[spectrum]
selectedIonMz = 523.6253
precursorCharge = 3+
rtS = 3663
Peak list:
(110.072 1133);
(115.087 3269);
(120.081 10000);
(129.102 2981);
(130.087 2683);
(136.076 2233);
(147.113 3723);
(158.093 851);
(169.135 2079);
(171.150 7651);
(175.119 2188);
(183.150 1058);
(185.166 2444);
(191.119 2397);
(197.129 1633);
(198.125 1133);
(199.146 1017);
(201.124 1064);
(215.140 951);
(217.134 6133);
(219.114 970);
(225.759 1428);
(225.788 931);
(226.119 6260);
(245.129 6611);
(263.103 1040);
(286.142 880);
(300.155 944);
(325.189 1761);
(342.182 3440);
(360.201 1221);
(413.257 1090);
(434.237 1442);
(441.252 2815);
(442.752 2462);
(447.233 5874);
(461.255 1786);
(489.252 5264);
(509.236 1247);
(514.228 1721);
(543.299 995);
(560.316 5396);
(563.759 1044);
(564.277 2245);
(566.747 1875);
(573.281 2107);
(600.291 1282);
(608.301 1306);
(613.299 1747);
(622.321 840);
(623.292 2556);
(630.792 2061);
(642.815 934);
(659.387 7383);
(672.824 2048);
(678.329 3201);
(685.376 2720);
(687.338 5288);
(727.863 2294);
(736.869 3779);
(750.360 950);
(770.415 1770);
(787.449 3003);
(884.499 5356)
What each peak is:
175.12	y1
360.20	y3
447.23	y4
560.32	y5
659.39	y6
787.45	y7
884.50	y8
442.75	y8²⁺
245.13	b2
342.18	b3
489.25	b4
685.38	b6
158.09	y1-NH3
770.42	y7-NH3
434.24	y8-NH3²⁺
217.13	a2
461.26	a4
169.14	int. PV-CO
197.13	int. PV
198.13	int. PQ-CO
201.12	int. IS
226.12	int. PQ
325.19	int. VPQ
441.25	int. PFPV
120.08	immonium F
Leading candidate: PFPFPVPQVISANR
Certainty: 99%
Alternative assignments: -
Monoisotopic mass: 1567.8511 Da
Mass error: +1.9 ppm
Intensity explained: 53%
Bond coverage: 10 of 13
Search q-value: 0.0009
Measured neutral mass: 1567.854 Da
Residues whose order the peaks leave open: P1-F2, P5-V6, A12-N13

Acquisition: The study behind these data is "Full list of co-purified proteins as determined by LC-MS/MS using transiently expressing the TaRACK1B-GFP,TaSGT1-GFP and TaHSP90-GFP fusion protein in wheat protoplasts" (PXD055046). Derived from Triticum aestivum. GFP-tagged wheat proteins TaRACK1B, TaSGT1 and TaHSP90 were transiently expressed in wheat protoplasts and immunoprecipitated to identify their co-purifying interacting proteins by LC-MS/MS. Each run holds the pull-down of one bait protein. The sample: material: protoplasts; genotype: transient expression of TaSGT1-GFP; treatment: bait TaSGT1-GFP; time: 16 h after transfection; extract: immunoprecipitation eluate. enzyme=trypsin. Fragmentation was done with HCD.